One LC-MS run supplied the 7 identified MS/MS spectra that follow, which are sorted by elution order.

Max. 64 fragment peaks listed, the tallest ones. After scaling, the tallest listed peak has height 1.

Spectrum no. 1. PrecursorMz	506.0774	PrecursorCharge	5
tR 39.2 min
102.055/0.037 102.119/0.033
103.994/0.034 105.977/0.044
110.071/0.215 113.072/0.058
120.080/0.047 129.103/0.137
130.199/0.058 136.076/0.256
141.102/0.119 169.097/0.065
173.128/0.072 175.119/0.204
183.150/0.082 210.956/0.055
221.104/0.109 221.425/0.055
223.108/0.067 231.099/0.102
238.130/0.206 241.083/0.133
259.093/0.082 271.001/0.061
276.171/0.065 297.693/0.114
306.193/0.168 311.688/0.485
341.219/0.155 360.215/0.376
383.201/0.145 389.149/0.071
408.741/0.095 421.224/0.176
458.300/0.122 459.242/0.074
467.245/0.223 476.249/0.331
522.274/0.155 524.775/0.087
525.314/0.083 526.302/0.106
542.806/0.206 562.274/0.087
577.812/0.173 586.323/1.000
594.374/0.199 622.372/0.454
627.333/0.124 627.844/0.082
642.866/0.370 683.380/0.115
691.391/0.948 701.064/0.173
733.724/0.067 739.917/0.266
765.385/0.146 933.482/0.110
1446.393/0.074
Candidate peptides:
1. EEAPSLRPAPPPISGGGYRPRPPK: probable, 90%
Modifications: none | Intensity explained: 59% | Measured neutral mass: 2525.351 Da
Fragment ions: 102.055 a1; 129.103 y1-H2O; 136.076 immonium Y; 141.102 internal AP-CO; 169.097 internal AP; 231.099 a2; 241.083 b2-H2O; 259.093 b2; 297.693 y5^2; 341.219 y3; 383.201 b7-H2O^2; 467.245 b9-H2O^2; 476.249 b9^2; 524.775 b10^2; 542.806 y10^2; 577.812 y11-NH3^2; 586.323 y11^2; 594.374 y5; 622.372 internal PSLRPA; 642.866 y12^2; 691.391 y13^2; 739.917 y14^2; 765.385 b7-H2O; 933.482 b9-H2O

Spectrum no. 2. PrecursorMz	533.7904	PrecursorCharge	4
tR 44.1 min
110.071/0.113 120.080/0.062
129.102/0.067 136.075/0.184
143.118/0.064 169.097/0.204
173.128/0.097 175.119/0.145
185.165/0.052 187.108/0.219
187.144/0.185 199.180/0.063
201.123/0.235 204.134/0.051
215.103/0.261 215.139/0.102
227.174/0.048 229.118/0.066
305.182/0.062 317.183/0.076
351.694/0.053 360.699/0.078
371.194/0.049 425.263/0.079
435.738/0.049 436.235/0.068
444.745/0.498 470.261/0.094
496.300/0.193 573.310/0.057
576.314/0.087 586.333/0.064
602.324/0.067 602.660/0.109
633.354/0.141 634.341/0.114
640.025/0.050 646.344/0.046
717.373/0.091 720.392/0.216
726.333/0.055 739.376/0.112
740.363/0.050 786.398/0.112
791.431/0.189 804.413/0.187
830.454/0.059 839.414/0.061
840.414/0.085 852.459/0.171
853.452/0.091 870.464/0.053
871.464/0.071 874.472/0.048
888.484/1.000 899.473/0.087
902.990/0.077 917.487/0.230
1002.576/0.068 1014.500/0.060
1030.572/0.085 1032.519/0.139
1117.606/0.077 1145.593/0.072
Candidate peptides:
1. VDLSFRPTQSLPASHAHLR: confident, 99%
Modifications: none | Intensity explained: 59% | Measured neutral mass: 2131.132 Da
Fragment ions: 110.071 immonium H; 120.080 immonium F; 169.097 internal PA; 173.128 internal LS-CO; 175.119 y1; 187.108 a2; 201.123 internal LS; 215.103 b2; 229.118 internal DL; 317.183 y5^2; 351.694 y6-H2O^2; 360.699 y6^2; 425.263 y3; 435.738 y8-H2O^2; 436.235 y8-NH3^2; 444.745 y8^2; 496.300 y4; 573.310 y15^3; 602.324 y16^3; 602.660 y16^3+i; 633.354 y5; 640.025 y17^3; 720.392 y6; 791.431 y7; 870.464 y8-H2O; 871.464 y8-NH3; 888.484 y8; 899.473 b8-NH3; 902.990 y16^2

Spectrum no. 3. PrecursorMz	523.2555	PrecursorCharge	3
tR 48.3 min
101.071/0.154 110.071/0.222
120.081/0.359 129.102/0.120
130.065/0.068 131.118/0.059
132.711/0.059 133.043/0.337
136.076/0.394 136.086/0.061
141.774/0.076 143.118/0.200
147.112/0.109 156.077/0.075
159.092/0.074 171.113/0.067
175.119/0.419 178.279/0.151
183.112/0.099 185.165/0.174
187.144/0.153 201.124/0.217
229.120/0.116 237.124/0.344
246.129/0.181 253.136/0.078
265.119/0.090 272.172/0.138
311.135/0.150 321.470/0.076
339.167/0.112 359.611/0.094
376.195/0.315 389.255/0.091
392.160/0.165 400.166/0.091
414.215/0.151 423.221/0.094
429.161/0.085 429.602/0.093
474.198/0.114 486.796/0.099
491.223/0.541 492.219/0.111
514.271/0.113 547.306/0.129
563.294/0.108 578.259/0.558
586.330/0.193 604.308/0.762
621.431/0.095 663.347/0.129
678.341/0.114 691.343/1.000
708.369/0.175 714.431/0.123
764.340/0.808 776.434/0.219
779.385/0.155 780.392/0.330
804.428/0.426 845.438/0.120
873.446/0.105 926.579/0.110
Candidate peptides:
1. ERYELLC[+57.0215]LDNSR: confident, 98%
Modifications: carbamidomethylation on C7 | Intensity explained: 50% | Measured neutral mass: 1566.745 Da
Fragment ions: 133.043 immonium C(cam); 136.076 immonium Y; 175.119 y1; 201.124 internal LD-CO; 229.120 internal LD; 376.195 y3; 474.198 y4-NH3; 491.223 y4; 578.259 b4; 604.308 y5; 663.347 a5; 691.343 b5; 764.340 y6; 776.434 a6; 804.428 b6

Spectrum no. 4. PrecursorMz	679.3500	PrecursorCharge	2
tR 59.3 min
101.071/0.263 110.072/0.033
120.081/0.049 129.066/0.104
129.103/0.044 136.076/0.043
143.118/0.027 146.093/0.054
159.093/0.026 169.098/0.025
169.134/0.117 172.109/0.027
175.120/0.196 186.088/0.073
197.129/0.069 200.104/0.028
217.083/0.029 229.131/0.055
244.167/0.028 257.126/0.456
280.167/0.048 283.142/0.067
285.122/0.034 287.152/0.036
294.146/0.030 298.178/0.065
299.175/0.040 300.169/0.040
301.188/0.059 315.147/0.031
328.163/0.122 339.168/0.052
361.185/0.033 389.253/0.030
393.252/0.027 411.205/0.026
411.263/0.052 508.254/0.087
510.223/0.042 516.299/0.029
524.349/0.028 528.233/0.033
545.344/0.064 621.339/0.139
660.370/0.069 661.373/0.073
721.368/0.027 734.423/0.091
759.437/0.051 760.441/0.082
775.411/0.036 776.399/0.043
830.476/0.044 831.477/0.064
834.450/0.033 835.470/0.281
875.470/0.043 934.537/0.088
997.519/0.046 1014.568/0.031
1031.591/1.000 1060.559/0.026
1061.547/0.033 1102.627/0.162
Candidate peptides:
1. [-17.0265]-QTVDTAVDGVTIR: probable, 90%
Modifications: cyclisation to pyroglutamate on the N-terminus | Intensity explained: 16% | Measured neutral mass: 1356.685 Da
Fragment ions: 101.071 immonium Q; 175.120 y1; 294.146 b3-H2O; 389.253 y3; 510.223 b5-H2O; 528.233 b5; 545.344 y5; 660.370 y6; 759.437 y7; 830.476 y8

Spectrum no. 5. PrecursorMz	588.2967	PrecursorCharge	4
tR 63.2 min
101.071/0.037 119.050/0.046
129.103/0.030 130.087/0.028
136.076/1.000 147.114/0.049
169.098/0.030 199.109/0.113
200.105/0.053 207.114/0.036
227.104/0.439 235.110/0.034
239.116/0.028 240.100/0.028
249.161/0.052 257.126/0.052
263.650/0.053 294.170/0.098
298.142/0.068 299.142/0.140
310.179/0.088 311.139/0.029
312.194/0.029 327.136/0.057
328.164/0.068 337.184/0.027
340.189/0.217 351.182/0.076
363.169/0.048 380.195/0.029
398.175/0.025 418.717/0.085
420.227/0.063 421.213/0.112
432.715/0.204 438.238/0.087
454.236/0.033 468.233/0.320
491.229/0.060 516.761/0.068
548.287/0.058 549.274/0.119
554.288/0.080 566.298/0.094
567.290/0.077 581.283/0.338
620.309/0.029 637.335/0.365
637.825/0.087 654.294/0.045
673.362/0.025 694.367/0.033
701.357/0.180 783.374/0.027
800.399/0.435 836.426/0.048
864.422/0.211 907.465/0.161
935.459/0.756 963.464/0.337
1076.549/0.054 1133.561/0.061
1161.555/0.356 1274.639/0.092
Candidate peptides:
1. RHPYFYAPELLYYAQQYK: confident, 99%
Modifications: none | Intensity explained: 94% | Measured neutral mass: 2349.158 Da
Fragment ions: 101.071 immonium Q; 129.103 y1-H2O; 130.087 y1-NH3; 136.076 immonium Y; 147.114 y1; 169.098 internal AP; 199.109 internal PE-CO; 200.105 internal AQ; 207.114 internal YA-CO; 227.104 internal PE; 235.110 internal YA; 257.126 internal QQ; 294.170 b2; 298.142 internal APE; 299.142 internal YY-CO; 310.179 y2; 311.139 internal YF; 327.136 internal YY; 328.164 internal AQQ; 340.189 internal PEL; 351.182 b5^2; 363.169 internal YAQ; 398.175 internal YYA; 420.227 y3-H2O; 421.213 y3-NH3; 432.715 b6^2; 438.238 y3; 468.233 b7^2; 491.229 internal YAQQ; 516.761 b8^2; 548.287 y4-H2O; 549.274 y4-NH3; 554.288 b4; 566.298 y4; 581.283 b9^2; 620.309 y5-NH3; 637.335 y5; 637.825 b10^2; 673.362 a5; 694.367 b11^2; 701.357 b5; 783.374 y6-NH3; 800.399 y6; 836.426 a6; 864.422 b6; 907.465 a7; 935.459 b7; 963.464 y7; 1076.549 y8; 1133.561 a9; 1161.555 b9; 1274.639 b10

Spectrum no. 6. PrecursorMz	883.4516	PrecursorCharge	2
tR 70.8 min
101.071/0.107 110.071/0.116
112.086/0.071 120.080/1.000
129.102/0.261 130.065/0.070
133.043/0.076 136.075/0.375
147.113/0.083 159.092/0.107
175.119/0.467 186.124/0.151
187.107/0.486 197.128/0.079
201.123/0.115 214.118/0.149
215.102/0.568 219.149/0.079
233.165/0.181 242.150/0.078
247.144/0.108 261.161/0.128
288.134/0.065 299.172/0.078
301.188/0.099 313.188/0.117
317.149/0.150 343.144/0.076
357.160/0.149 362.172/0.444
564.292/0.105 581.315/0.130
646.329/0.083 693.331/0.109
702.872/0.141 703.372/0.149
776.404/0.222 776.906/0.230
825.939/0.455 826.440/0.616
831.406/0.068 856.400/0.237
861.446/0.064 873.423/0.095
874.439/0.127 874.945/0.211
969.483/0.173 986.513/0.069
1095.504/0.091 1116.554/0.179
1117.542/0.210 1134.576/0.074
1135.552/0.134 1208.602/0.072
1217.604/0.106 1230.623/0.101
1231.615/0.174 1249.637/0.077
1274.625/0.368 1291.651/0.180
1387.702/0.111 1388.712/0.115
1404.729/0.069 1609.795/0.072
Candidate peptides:
1. DVFLGTFLYEYSRR: confident, 99%
Modifications: none | Intensity explained: 72% | Measured neutral mass: 1764.889 Da
Fragment ions: 112.086 immonium R-NH3; 120.080 immonium F; 136.075 immonium Y; 175.119 y1; 187.107 a2; 215.102 b2; 219.149 internal VF-CO; 233.165 internal FL-CO; 247.144 internal VF; 261.161 internal FL; 362.172 b3; 564.292 y4-NH3; 581.315 y4; 646.329 y10^2; 693.331 y5-NH3; 702.872 y11^2; 703.372 y11^2+i; 776.404 y12^2; 776.906 y12^2+i; 825.939 y13^2; 826.440 y13^2+i; 856.400 y6-NH3; 873.423 y6; 874.439 parent-H2O^2; 874.945 parent-NH3^2; 969.483 y7-NH3; 986.513 y7; 1116.554 y8-NH3; 1217.604 y9-NH3; 1274.625 y10-NH3; 1291.651 y10; 1387.702 y11-NH3; 1388.712 y11-NH3+i; 1404.729 y11

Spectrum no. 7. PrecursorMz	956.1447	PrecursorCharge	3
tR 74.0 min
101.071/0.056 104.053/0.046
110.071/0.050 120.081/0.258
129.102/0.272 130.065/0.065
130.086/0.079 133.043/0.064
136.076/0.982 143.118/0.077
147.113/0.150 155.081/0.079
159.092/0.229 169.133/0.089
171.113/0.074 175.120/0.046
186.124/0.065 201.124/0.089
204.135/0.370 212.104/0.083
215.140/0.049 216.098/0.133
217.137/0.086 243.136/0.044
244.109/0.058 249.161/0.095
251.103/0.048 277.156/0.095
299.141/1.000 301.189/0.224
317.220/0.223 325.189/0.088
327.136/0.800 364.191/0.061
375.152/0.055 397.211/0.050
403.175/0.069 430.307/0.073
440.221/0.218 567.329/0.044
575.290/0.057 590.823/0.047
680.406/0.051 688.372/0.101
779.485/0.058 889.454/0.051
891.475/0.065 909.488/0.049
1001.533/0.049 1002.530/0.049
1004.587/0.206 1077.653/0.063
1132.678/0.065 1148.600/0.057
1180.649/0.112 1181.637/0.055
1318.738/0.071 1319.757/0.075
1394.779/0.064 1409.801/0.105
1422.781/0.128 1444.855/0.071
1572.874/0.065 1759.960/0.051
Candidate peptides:
1. TNC[+57.0215]ELFETLGEYGFQNALLVRYTK: probable, 90%
Modifications: carbamidomethylation on C3 | Intensity explained: 29% | Measured neutral mass: 2865.412 Da
Fragment ions: 101.071 immonium Q; 120.081 immonium F; 129.102 y1-H2O; 130.086 y1-NH3; 133.043 immonium C(cam); 136.076 immonium Y; 147.113 y1; 216.098 b2; 325.189 y5-NH3^2; 567.329 y4; 779.485 y6; 1077.653 y9; 1181.637 y20^2; 1409.801 y12; 1572.874 y13

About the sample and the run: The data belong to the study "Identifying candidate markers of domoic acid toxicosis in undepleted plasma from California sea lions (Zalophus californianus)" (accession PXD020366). Sample organism: Zalophus californianus. Re-analysis of undepleted plasma from California sea lions with or without chronic domoic acid toxicosis, to find candidate protein markers of the disease. 31 plasma samples (14 with toxicosis, 17 without) were analysed in randomized order by label-free shotgun proteomics, with a pooled sample as technical replicate. Conditions of this sample: material: plasma, undepleted. Digestion of the proteins employed trypsin. Source instrument: Orbitrap Fusion Lumos.